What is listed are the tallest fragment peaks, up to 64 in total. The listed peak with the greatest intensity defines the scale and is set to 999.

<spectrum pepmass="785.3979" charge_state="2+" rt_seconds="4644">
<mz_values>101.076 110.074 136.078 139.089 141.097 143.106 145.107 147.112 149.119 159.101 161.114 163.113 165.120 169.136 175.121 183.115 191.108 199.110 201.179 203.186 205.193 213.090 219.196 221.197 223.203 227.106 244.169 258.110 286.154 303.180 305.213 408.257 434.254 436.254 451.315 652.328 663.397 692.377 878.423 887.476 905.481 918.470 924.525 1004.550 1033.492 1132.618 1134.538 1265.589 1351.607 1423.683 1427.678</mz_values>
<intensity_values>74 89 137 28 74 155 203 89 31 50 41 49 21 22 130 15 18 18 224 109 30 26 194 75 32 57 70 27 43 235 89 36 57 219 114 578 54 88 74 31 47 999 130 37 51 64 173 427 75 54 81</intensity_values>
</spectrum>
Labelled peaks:
ion	m/z
y1	175.121
y2	303.180
y5	692.377
y7	918.470
y8	1033.492
y9	1134.538
b1	436.254
b3	652.328
b5	878.423
y2-NH3	286.154
a1	408.257
int(EQ)	258.110
whole tag	305.213
First choice: [iTRAQ8plex]-MTDPEIFEQR
Est. probability: 99%
Modified residues: an iTRAQ 8-plex tag on the N-terminus
Share of listed intensity explained: 47%
Cleavages seen: 6 of 9
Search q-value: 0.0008
Observed mass: 1568.781 Da
Order not shown by the fragments: P4-E5, I6-E8

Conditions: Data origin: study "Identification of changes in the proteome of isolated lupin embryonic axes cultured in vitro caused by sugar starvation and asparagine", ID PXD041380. Organisms in this study: Lupinus albus and Lupinus mutabilis. Experimental condition: material: embryonic axes; time: 96 h in vitro culture; medium: Heller medium. Peptides were generated by digestion with trypsin. Spectra from Q Exactive.